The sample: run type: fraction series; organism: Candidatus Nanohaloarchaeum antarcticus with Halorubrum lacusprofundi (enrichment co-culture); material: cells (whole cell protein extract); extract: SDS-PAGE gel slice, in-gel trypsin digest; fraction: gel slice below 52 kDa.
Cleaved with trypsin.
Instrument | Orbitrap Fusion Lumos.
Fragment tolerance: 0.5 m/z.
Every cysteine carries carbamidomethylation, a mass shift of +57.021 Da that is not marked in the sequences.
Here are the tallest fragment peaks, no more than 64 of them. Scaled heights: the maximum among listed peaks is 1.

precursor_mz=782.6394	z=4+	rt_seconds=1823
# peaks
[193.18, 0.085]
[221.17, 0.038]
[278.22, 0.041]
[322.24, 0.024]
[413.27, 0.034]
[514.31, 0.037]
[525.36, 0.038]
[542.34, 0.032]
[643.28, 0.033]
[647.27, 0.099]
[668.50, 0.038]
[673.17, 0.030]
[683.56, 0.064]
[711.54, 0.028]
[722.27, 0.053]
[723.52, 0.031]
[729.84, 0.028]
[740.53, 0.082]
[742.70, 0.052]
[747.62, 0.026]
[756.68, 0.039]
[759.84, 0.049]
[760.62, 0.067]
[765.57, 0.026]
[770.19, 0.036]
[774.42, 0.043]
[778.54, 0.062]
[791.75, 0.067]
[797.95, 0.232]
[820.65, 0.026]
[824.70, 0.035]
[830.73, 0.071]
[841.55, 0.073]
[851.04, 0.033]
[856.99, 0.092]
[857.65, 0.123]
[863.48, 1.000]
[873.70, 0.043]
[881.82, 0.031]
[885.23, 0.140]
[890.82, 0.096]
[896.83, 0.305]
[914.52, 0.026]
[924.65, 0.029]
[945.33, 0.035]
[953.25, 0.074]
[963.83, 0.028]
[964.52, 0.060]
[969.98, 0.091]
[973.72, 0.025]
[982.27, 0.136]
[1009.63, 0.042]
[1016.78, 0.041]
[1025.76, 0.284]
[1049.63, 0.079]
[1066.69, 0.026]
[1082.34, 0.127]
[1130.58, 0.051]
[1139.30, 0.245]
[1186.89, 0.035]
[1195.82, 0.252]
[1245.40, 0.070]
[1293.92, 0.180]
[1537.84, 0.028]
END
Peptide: GYGYTPVLNLSGHGVERYDAHTGPTVPNR
Assignment confidence: 0.99
Modifications: none | Elemental formula: C138H207N41O43 | Theoretical neutral mass: 3126.5271 Da | Error: +0.4 ppm | Neutral mass: 3126.528 Da
Fragment matches:
683.56	y6
740.53	y7
841.55	y8
1049.63	y10
742.70	y13^2+
885.23	y16^2+
982.27	y18^2+
1025.76	y19^2+
1082.34	y20^2+
1139.30	y21^2+
1195.82	y22^2+
1245.40	y23^2+
1293.92	y24^2+
896.83	y25^3+
969.98	y27^3+
221.17	b2
278.22	b3
542.34	b5
890.82	y25-H2O^3+
193.18	a2